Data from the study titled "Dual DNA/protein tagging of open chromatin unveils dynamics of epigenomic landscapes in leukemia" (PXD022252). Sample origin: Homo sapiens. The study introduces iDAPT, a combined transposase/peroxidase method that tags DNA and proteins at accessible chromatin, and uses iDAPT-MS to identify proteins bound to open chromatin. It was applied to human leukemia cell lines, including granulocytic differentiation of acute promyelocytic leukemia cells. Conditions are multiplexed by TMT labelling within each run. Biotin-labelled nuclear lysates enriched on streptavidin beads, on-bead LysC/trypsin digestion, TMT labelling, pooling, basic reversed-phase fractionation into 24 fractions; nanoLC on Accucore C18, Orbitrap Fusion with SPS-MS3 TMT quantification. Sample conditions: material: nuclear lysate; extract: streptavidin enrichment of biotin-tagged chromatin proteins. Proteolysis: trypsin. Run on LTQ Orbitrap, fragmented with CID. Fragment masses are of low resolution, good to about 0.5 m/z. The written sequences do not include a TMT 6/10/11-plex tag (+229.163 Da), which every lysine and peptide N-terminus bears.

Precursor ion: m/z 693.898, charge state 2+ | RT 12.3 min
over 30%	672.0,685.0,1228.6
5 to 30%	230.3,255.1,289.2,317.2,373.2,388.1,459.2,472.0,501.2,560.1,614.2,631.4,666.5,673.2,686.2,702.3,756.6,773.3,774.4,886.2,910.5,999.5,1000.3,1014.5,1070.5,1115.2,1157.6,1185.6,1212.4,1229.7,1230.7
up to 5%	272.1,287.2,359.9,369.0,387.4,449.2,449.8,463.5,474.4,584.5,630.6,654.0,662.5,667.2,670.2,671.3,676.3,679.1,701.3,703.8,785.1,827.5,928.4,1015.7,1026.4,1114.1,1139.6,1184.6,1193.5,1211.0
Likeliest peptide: SAATAAAIGATPR
Reliability: very high
Next best: none
Modified residues: only the fixed ones; Chemical formula: C56[13C]4H104N17[15N]O19; Theoretical neutral mass: 1385.7830 Da; Intensity explained: 47%; Bond coverage: 10 of 12; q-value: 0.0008; From protein: Nuclear mitotic apparatus protein 1 (NUMA1, Q14980); Organism: Homo sapiens; Observed mass: 1385.781 Da; Termini: one end was not made by the enzyme; Order not shown by the fragments: G9-A10, P12-R13
Annotation:
y2-NH3	255.1
y2	272.1
a1	289.2
b1	317.2
y3	373.2
b2	388.1
b3	459.2
y5	501.2
b4	560.1
y6	614.2
b5	631.4
y7-H2O	667.2
precursor-H2O^2	685.0
b6	702.3
b7	773.3
b7 isotope	774.4
y9	827.5
b8	886.2
y10-H2O	910.5
y10	928.4
y11	999.5
b10	1014.5
b10 isotope	1015.7
y12	1070.5
a12	1184.6